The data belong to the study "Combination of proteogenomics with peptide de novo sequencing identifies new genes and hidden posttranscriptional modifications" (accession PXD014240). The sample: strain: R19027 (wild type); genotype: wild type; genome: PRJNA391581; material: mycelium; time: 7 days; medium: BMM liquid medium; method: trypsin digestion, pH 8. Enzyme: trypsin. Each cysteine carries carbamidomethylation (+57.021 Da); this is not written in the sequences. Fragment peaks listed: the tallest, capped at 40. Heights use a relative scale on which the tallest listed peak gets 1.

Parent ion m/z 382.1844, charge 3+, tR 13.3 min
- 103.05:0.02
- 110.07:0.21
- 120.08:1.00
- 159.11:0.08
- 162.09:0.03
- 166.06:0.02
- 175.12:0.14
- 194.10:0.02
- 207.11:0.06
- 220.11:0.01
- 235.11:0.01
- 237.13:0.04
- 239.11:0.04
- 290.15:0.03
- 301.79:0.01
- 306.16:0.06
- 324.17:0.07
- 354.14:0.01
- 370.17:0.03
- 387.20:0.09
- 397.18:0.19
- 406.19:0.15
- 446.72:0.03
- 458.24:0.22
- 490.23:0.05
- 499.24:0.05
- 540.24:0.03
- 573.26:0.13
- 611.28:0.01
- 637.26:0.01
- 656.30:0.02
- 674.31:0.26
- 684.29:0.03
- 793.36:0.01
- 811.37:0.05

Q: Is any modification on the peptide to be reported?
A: No, there is none to report.

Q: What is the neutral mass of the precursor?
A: Neutral mass: 1143.531 Da; formula: (m/z − 1.00728) × 3.

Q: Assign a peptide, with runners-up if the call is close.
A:
- FSVHTDAPDR - 0.99

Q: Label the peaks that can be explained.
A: {"120.08": "imm(F)", "674.31": "y6", "458.24": "y4", "110.07": "imm(H)", "397.18": "y7-H2O++", "406.19": "y7++", "175.12": "y1", "573.26": "y5", "387.20": "y3", "324.17": "internal SVH", "306.16": "internal SVH-H2O", "207.11": "a2", "499.24": "y9++", "811.37": "y7", "490.23": "y9-H2O++", "237.13": "internal VH", "239.11": "internal HT", "370.17": "y3-NH3", "290.15": "y2", "446.72": "y8-H2O++", "656.30": "y6-H2O", "194.10": "y3++", "354.14": "internal HTD", "235.11": "b2", "793.36": "y7-H2O"}

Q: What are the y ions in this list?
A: y1, y2, y3, y4, y5, y6, y7 and y9.

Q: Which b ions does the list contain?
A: b2.